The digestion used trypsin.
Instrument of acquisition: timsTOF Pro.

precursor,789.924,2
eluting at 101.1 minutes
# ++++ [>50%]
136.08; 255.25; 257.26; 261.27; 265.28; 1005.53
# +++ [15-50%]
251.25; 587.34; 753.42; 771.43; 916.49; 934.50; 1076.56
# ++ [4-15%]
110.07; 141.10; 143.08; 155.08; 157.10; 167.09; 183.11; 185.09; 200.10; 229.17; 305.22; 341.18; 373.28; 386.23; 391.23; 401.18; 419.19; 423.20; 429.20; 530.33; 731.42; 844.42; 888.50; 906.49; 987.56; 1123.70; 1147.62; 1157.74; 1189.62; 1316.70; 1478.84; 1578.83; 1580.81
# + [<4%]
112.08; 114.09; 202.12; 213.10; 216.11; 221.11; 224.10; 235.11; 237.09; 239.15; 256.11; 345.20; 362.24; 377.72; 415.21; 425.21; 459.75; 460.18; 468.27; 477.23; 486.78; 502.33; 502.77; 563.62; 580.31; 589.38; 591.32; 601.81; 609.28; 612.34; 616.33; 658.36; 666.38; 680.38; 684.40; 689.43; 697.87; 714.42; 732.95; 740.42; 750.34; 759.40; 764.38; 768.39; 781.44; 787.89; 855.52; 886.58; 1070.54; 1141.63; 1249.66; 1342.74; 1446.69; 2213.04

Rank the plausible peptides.
  (+304.21)-GPAGPSYAAATLQA, probability 99%

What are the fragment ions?
136.08 [imm(Y)], 200.10 [y2-H2O+], 305.22 [tag ion], 362.24 [b1+], 415.21 [y4-NH3+], 419.19 [int PSYA], 502.33 [a3+], 530.33 [b3+], 587.34 [b4+], 666.38 [b5-H2O+], 684.40 [b5+], 753.42 [b6-H2O+], 771.43 [b6+], 916.49 [b7-H2O+], 934.50 [b7+], 1005.53 [b8+], 1076.56 [b9+], 1147.62 [b10+]